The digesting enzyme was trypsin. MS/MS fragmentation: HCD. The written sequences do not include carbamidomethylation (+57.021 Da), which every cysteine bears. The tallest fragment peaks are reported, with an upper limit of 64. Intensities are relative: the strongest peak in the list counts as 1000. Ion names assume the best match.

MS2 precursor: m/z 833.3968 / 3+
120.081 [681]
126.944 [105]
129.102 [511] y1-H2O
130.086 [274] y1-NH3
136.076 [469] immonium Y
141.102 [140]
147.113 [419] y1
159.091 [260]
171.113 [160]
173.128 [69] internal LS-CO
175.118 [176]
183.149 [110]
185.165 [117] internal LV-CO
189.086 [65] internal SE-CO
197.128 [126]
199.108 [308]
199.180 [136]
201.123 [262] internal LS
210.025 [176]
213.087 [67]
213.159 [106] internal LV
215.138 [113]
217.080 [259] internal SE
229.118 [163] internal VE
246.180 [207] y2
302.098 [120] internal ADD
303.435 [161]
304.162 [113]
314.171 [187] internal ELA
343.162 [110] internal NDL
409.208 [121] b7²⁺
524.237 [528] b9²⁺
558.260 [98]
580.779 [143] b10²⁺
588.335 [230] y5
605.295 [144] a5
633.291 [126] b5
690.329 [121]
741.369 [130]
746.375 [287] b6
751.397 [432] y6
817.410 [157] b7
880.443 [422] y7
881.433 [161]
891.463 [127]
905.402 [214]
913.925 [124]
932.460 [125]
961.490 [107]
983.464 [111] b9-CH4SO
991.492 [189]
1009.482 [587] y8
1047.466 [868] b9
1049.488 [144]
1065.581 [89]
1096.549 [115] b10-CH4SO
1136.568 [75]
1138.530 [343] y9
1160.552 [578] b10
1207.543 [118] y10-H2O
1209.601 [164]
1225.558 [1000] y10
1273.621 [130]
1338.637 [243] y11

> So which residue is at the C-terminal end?
Lysine, symbol K.

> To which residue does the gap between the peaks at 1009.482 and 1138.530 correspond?
A residue mass of 129.043, that of glutamate (E), matches the observed gap of 129.048.

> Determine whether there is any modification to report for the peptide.
Yes, report oxidation on M1.

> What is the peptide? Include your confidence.
M(+15.99)KVEELADDLLSEEEYNDLVK (confidence 0.99)

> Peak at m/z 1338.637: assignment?
m/z 1338.637 corresponds to y11, i.e. the last 11 residues (LSEEEYNDLVK), charge 1+.

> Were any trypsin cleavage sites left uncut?
The count is 1, after K2.

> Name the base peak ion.
Assignment for m/z 1225.558: y10, i.e. the last 10 residues (SEEEYNDLVK), charge 1+.